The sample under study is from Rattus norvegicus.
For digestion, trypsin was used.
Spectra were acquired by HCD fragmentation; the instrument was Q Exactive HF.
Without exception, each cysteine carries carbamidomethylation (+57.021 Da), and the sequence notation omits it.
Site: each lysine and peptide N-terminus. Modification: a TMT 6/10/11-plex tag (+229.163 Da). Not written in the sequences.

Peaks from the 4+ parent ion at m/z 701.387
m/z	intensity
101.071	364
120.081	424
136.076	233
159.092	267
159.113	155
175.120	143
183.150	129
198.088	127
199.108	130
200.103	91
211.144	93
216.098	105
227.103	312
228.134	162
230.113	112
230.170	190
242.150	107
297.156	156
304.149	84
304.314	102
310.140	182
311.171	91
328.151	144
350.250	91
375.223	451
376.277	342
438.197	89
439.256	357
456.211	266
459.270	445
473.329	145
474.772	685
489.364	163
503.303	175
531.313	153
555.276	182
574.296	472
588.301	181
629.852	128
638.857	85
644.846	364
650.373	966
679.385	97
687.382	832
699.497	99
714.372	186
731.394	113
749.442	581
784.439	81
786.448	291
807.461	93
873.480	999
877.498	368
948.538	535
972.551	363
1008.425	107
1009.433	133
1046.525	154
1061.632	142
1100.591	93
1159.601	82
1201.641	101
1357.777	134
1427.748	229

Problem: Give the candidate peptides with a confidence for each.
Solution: TATFVQALQSVPETQVSVLDNGLR [0.99]

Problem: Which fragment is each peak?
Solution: [(175.120, "y1"), (459.270, "y4"), (574.296, "y5"), (687.382, "y6"), (786.448, "y7"), (873.480, "y8"), (972.551, "y9"), (1201.641, "y11"), (1427.748, "y13"), (714.372, "y13 2+"), (503.303, "b3"), (650.373, "b4"), (749.442, "b5"), (877.498, "b6"), (948.538, "b7"), (1061.632, "b8"), (1357.777, "b11-H2O"), (198.088, "int. QS-H2O"), (199.108, "int. PE-CO"), (200.103, "int. QA"), (216.098, "int. QS"), (227.103, "int. PE"), (228.134, "int. VQ"), (230.113, "int. TQ"), (242.150, "int. LQ"), (310.140, "int. PET-H2O"), (328.151, "int. PET"), (456.211, "int. PETQ"), (555.276, "int. PETQV"), (101.071, "imm. Q"), (120.081, "imm. F"), (230.170, "tag ion")]

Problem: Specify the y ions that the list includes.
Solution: y1, y4, y5, y6, y7, y8, y9, y11 and y13.

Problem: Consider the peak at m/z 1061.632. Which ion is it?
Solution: m/z 1061.632 is labelled b8, which refers to the first 8 residues (TATFVQAL), charge 1+.